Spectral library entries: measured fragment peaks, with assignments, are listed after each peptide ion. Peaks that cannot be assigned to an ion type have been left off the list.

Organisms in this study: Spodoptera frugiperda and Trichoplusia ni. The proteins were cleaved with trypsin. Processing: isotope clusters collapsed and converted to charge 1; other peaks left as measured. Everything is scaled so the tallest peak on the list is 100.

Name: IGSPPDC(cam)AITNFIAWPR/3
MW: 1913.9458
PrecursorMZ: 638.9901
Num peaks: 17
120.081 27 imm. F
171.112 7 b2
175.120 5 y1
255.146 6 y2-NH3
272.172 26 y2
310.142 5 internal PPD
375.203 6 internal NFI
458.253 25 y3
529.288 100 y4
642.372 65 y5
654.289 6 internal PPDC(cam)AI
789.442 33 y6
798.338 38 b8
829.413 5 y14 2+
903.488 29 y7
911.435 16 b9
1004.528 46 y8
Match probability: 99%